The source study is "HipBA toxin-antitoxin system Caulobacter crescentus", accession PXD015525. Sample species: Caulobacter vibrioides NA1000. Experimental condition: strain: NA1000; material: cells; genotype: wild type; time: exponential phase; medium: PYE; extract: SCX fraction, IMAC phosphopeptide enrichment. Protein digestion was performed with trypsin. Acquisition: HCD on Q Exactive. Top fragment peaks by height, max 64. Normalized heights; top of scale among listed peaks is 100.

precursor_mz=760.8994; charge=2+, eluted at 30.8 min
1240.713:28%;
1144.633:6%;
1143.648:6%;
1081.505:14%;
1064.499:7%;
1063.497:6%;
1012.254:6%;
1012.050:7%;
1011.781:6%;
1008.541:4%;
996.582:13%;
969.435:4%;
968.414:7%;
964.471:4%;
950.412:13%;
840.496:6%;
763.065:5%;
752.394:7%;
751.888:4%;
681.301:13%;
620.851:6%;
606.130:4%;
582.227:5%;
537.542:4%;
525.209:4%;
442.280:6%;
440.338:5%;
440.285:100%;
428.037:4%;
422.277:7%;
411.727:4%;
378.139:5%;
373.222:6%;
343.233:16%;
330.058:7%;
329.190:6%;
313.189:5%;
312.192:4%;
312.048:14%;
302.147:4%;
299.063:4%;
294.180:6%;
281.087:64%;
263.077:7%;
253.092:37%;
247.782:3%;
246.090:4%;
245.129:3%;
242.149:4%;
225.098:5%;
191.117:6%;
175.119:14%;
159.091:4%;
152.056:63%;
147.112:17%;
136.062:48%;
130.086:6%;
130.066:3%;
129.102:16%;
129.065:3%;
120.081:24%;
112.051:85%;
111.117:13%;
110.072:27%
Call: [+27.9949]-DHPFGVWTLPPVK
Est. probability: 0.50
Measured neutral mass: 1519.784 Da
Assignments:
| m/z | ion |
|---|---|
| 147.112 | y_1 |
| 343.233 | y_3 |
| 440.285 | y_4 |
| 840.496 | y_7 |
| 996.582 | y_9 |
| 1143.648 | y_10 |
| 1240.713 | y_11 |
| 620.851 | y_11^2 |
| 281.087 | b_2 |
| 378.139 | b_3 |
| 525.209 | b_4 |
| 582.227 | b_5 |
| 681.301 | b_6 |
| 968.414 | b_8 |
| 1081.505 | b_9 |
| 129.102 | y_1-18 |
| 130.086 | y_1-17 |
| 422.277 | y_4-18 |
| 263.077 | b_2-18 |
| 950.412 | b_8-18 |
| 1063.497 | b_9-18 |
| 253.092 | a_2 |
| 751.888 | parent-18^2 |
| 245.129 | int PF |
| 294.180 | int PPV |
| 302.147 | int PFG |
| 312.192 | int TLP |
| 110.072 | H immonium |
| 120.081 | F immonium |
| 159.091 | W immonium |
| 752.394 | parent-18^2 13C |
| 1064.499 | b_9-18 13C |